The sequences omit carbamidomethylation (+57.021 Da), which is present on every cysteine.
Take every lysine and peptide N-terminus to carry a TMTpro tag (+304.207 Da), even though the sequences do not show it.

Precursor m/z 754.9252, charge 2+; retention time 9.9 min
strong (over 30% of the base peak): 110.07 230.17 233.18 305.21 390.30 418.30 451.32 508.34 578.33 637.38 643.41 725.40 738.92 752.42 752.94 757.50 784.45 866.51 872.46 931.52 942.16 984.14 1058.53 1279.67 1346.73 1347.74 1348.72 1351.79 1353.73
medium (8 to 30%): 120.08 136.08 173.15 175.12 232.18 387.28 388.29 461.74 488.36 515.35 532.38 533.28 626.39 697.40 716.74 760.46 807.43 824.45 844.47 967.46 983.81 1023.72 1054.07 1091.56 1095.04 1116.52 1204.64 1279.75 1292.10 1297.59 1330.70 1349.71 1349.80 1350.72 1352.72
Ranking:
- LCFFEGK (prob. 0.99)
Modifications: only the fixed ones; Chemical formula: C58[13C]14H111N11[15N]4O17S; Calculated mass: 1507.8354 Da; Share of listed intensity explained: 33%; Cleavages seen: 6 of 6; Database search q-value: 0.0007; From protein: Isoform 3 of Microtubule-associated protein 4 (MAP4, P27816-3); Species: Homo sapiens; Residues the ladder does not order: none
Fragment matches:
m/z 120.08: immonium F
m/z 305.21: whole tag
m/z 390.30: a1
m/z 418.30: b1
m/z 451.32: y1
m/z 508.34: y2
m/z 578.33: b2
m/z 637.38: y3
m/z 697.40: a3
m/z 725.40: b3
m/z 784.45: y4
m/z 844.47: a4
m/z 872.46: b4
m/z 931.52: y5
m/z 1058.53: b6
m/z 1091.56: y6

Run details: Sample from Homo sapiens. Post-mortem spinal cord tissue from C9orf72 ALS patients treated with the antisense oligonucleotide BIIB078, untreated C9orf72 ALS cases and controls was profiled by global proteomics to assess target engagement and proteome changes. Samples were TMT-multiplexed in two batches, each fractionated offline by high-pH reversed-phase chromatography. The sample: run type: fraction series; material: spinal cord tissue; extract: high-pH reversed-phase peptide fraction; fraction: 23. Cleaved with trypsin. The peptide ions were fragmented by HCD; the mass spectrometer was Orbitrap Astral.